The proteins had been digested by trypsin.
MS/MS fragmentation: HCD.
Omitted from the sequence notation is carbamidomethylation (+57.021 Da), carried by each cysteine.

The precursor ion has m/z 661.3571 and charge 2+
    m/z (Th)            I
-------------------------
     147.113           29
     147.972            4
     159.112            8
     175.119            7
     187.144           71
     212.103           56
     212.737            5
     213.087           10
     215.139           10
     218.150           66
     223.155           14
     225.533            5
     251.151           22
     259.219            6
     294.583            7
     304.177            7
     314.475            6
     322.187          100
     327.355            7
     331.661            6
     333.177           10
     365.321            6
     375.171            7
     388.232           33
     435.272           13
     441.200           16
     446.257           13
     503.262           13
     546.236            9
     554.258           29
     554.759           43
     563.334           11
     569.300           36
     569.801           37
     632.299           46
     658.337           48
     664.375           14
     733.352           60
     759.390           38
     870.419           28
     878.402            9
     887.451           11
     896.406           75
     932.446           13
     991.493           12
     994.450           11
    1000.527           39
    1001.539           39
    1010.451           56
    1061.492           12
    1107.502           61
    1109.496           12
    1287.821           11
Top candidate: LAHLQTPDLDAK
Conf.: secure, 99%
Calculated monoisotopic mass: 1320.7038 Da; Error: -3.1 ppm; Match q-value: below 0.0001; Taxon: Bdellovibrio bacteriovorus; Precursor neutral mass: 1320.700 Da; Order not fixed by the main ion series: L1-A2, P7-D8
Assignments: y1+ = 147.113 | y2+ = 218.150 | y3+ = 333.177 | y4+ = 446.257 | y6+ = 658.337 | y7+ = 759.390 | y8+ = 887.451 | y9+ = 1000.527 | y10++ = 569.300 | b3+ = 322.187 | b4+ = 435.272 | b5+ = 563.334 | b6+ = 664.375 | y8-NH3+ = 870.419 | b3-H2O+ = 304.177 | internal PDLD = 441.200 | y10++ isotope = 569.801 | y9+ isotope = 1001.539